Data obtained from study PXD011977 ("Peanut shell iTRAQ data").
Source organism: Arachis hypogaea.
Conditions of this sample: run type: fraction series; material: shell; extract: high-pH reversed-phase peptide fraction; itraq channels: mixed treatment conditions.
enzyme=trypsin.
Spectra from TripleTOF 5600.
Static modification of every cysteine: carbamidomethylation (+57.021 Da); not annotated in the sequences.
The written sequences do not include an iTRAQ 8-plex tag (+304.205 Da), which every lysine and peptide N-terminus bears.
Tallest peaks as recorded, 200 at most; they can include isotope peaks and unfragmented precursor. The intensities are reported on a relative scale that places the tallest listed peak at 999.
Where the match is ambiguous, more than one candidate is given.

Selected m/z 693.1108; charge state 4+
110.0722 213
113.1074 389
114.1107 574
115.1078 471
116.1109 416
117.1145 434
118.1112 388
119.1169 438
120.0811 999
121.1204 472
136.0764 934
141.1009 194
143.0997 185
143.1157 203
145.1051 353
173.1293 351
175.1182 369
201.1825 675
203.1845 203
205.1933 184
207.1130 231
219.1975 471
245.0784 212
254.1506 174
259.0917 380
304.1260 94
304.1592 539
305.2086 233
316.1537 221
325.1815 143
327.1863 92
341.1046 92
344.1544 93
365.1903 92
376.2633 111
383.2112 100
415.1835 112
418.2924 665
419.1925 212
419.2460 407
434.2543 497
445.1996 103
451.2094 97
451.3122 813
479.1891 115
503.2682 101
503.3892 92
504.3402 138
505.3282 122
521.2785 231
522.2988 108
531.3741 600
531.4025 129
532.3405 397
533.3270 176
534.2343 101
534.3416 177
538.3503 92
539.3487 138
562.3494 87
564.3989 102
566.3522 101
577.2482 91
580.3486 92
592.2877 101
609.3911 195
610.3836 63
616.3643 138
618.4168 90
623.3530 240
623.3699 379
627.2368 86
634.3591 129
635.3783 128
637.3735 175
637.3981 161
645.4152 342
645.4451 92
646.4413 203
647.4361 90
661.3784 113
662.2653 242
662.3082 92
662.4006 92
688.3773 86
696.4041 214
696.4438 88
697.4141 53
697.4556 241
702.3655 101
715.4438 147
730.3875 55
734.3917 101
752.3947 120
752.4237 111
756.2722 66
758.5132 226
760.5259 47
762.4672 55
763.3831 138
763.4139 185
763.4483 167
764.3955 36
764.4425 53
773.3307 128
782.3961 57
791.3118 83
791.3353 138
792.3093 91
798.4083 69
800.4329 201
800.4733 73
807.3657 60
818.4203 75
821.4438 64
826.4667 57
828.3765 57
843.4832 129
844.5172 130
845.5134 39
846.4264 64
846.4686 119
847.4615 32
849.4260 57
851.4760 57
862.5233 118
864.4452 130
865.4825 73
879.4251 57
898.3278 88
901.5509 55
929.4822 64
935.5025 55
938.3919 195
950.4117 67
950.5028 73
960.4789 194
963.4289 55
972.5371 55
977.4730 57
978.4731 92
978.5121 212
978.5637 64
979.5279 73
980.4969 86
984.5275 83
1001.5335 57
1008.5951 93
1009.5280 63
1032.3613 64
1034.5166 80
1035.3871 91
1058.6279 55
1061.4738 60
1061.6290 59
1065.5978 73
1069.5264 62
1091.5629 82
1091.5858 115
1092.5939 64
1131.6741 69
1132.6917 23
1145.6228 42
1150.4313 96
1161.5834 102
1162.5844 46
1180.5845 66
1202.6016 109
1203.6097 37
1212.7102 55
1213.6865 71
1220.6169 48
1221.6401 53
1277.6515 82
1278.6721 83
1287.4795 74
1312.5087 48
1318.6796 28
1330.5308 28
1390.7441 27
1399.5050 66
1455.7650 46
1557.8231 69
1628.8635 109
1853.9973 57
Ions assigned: {"451.31": "y1 +K", "1278.67": "y9", "434.25": "b1 +E", "521.28": "b2 +S", "634.36": "b3 +L", "763.41": "b4 +E", "864.45": "b5 +T", "978.51": "b6 +N", "1091.59": "b7 +L", "1220.62": "b8 +E", "1277.65": "b9 +G", "1390.74": "b10 +L", "734.39": "y4-NH3", "847.46": "y5-NH3", "1161.58": "y8-H2O", "503.27": "b2-H2O", "616.36": "b3-H2O", "960.48": "b6-H2O", "1202.60": "b8-H2O", "950.50": "a6", "305.21": "cleaved tag", "113.11": "tag reporter", "114.11": "tag reporter", "115.11": "tag reporter", "116.11": "tag reporter", "117.11": "tag reporter", "118.11": "tag reporter", "119.12": "tag reporter", "121.12": "tag reporter", "1092.59": "b7 M+1", "1162.58": "y8-H2O M+1", "1203.61": "b8-H2O M+1"}
Suggested sequence: ESLETNLEGLTVDEALEGNK 45%; alternatively ESLETNLEGLTVDEAIEGNK 45%
I/L variants: identical fragment masses.